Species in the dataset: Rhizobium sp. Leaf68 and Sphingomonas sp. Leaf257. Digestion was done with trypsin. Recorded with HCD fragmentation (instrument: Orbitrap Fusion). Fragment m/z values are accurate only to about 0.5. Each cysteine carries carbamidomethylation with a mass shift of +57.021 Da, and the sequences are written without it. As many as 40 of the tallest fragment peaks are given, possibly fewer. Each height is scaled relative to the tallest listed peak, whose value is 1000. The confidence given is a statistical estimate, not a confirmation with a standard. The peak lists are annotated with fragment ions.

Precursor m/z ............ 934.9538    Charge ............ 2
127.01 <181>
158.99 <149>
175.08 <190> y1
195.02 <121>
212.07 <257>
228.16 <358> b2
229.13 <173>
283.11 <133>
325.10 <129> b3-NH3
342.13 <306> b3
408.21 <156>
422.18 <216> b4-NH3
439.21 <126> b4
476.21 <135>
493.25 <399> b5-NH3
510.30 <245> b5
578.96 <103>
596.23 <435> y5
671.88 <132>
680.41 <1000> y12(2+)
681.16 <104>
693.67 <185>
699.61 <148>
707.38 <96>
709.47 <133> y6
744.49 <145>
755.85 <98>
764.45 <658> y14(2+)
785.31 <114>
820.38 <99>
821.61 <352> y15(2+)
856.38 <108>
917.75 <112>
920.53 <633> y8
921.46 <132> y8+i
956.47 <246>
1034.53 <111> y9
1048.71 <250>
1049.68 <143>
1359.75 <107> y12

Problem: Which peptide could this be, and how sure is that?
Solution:
  INNPAPNNNPNISNGYR (99%)

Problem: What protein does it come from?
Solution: TonB-dependent receptor (HKX05_01860, A0A7Y7UP54, Sphingomonas sanguinis), residues 675 to 691; number of other genes with the same peptide: 2.

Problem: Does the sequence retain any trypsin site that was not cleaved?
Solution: No site was missed.

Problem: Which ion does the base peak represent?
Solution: You are looking at y12(2+) at m/z 680.41, which corresponds to the last 12 residues (PNNNPNISNGYR), charge 2+.

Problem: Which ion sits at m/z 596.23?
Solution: Ion y5 is the peak at m/z 596.23: the last 5 residues (SNGYR), charge 1+.